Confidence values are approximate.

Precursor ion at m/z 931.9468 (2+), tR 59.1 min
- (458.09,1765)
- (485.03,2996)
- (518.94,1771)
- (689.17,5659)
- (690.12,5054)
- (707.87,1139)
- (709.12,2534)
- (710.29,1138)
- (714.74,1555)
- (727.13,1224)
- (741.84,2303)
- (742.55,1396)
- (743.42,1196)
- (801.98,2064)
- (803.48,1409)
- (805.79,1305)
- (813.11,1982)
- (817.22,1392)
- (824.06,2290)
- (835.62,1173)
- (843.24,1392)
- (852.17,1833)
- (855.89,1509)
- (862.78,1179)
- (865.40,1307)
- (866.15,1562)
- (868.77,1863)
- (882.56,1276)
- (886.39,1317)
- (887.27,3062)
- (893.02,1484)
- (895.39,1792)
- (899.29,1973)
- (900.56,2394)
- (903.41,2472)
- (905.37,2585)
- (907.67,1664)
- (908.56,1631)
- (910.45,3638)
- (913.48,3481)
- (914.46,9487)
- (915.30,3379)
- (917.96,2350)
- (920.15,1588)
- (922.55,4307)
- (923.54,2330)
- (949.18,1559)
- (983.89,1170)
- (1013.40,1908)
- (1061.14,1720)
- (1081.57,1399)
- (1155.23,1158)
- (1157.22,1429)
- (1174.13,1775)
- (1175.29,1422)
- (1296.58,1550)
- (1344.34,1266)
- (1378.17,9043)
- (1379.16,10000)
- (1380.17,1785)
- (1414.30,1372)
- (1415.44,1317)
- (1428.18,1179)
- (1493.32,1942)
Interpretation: GAQLDPSGSTFLGLDDNR (prob. 99%)
Elemental formula: C78H123N23O30 | Monoisotopic mass: 1861.8806 Da | Bonds covered: 8 of 17 | Neutral mass: 1861.879 Da | Order not fixed by the main ion series: A2-L4, P6-S9, G13-L14, D15-R18
Identified fragments: 518.94 (y4); 689.17 (y6); 801.98 (y7); 949.18 (y8); 1378.17 (y13); 1493.32 (y14); 903.41 (y17^2+); 485.03 (b5); 813.11 (b9); 914.46 (b10); 1061.14 (b11); 1344.34 (b14); 709.12 (b8-NH3); 922.55 (precursor-H2O^2+); 710.29 (b8-NH3 isotope); 915.30 (b10 isotope)

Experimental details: Digestion protease: trypsin. Note that fragmentation was by CID. The fragment scans are low resolution (about ±0.5 m/z).